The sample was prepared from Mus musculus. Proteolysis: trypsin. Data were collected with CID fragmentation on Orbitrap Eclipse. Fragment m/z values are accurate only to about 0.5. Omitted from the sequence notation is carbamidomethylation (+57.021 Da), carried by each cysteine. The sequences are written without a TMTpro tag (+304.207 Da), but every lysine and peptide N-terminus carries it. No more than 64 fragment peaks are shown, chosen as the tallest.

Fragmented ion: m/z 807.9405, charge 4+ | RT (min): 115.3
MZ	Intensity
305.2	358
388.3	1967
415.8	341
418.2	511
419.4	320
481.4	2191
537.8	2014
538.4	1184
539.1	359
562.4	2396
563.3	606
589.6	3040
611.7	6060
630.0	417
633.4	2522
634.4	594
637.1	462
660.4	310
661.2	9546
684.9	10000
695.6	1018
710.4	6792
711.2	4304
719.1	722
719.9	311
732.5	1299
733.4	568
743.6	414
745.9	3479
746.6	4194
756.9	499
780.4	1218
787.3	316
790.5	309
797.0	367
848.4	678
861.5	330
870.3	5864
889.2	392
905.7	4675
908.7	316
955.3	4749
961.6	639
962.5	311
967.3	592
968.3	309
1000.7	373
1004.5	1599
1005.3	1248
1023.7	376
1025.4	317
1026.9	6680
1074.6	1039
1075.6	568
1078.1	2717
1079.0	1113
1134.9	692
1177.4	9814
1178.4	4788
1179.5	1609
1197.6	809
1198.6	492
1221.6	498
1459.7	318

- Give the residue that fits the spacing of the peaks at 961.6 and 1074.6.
  Difference 113.0, in line with leucine or isoleucine (L/I) (residue mass 113.1).

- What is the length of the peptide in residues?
  The peptide is 23 residues long.

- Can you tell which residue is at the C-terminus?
  Arginine, written R.

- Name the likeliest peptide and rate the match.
  LTNTNLLFVVAEKPLCSQCEAGR
Conf.: confident

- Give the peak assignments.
  418.2  b1
481.4  b6++
589.6  y10++
633.4  b3
634.4  b3 isotope
710.4  b10++
745.9  b11++
756.9  y17+++
848.4  b5
870.3  y12++
905.7  y13++
955.3  y14++
961.6  b6
962.5  b6 isotope
967.3  y8
968.3  y8 isotope
1004.5  y15++
1026.9  b13++
1074.6  b7
1075.6  b7 isotope
1078.1  y16++
1134.9  y17++
1177.4  y10
1178.4  y10 isotope
1221.6  b8

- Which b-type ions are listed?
  b1, b3, b5, b6, b7, b8, b10, b11 and b13.

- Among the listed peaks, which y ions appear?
  y8, y10, y12, y13, y14, y15, y16 and y17.

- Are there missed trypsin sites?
  The peptide contains none.

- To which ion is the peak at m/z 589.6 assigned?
  m/z 589.6 corresponds to y10++, i.e. the last 10 residues (PLCSQCEAGR), charge 2+.